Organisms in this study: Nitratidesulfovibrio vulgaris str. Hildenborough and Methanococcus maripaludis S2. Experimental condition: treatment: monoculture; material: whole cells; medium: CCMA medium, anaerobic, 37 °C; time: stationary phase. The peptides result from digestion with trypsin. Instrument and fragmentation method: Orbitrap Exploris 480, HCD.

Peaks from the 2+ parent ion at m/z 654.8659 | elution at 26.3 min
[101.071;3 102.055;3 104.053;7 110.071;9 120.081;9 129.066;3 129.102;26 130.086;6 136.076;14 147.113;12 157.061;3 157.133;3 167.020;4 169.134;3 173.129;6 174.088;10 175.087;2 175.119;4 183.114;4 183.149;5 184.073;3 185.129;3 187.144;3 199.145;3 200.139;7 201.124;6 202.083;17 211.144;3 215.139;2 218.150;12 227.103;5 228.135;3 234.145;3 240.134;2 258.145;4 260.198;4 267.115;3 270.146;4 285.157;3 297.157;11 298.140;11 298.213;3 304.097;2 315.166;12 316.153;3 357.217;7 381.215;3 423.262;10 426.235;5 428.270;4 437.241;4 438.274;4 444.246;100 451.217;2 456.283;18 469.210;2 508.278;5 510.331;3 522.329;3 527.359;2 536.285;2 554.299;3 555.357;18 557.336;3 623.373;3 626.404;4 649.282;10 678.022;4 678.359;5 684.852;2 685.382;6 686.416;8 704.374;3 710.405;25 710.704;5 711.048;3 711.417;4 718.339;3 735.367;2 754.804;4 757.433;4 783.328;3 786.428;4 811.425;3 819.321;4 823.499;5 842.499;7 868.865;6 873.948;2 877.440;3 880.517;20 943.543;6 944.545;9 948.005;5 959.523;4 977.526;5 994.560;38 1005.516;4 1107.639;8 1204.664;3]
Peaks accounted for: 147.113 = y1+, 260.198 = y2+, 423.262 = y3+, 522.329 = y4+, 623.373 = y5+, 710.405 = y6+, 823.499 = y7+, 880.517 = y8+, 994.560 = y9+, 1107.639 = y10+, 202.083 = b2+, 315.166 = b3+, 129.102 = y1-H2O+, 130.086 = y1-NH3+, 977.526 = y9-NH3+, 184.073 = b2-H2O+, 297.157 = b3-H2O+, 298.140 = b3-NH3+, 469.210 = b5-NH3+, 174.088 = a2+, 240.134 = internal-GIS-H2O, 258.145 = internal-GIS, 285.157 = internal-ING, 451.217 = internal-STVY, 136.076 = Imm-Y
Assignment: NSINGISTVYIK
Probability: 0.99
Mods: none; Matched intensity: 37%; Protein match: Flagella accessory protein G (flaG, Q6LWN6); Organism: Methanococcus maripaludis; Order not fixed by the main ion series: N1-S2